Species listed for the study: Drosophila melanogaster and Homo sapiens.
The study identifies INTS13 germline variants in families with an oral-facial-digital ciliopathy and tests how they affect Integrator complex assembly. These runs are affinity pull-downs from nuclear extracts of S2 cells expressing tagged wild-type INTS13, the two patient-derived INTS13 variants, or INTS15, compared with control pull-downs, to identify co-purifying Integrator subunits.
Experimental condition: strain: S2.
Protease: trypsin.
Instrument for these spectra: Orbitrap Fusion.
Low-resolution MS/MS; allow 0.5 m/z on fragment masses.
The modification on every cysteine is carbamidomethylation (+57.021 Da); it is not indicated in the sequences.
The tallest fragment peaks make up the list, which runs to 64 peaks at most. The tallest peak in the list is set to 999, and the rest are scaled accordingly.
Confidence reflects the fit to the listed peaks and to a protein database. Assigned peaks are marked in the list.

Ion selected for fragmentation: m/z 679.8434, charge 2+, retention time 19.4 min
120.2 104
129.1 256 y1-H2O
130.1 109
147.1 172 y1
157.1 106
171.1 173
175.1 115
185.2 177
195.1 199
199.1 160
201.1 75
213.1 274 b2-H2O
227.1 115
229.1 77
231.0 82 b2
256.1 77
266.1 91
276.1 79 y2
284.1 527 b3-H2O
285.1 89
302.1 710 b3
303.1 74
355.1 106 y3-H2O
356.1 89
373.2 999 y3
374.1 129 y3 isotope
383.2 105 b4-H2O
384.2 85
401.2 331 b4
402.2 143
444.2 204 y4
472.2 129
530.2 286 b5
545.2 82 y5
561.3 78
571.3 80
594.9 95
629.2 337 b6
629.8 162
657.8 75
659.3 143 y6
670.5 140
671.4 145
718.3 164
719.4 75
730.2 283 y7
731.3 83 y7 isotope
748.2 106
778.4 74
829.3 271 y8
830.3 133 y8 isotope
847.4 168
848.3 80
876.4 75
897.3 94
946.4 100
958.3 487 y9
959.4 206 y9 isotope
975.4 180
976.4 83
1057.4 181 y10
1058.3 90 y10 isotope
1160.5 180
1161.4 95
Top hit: [+42.0106]-STAVEVANTAPEK - 99%
Monoisotopic mass: 1357.6725 Da; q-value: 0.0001; Precursor neutral mass: 1357.672 Da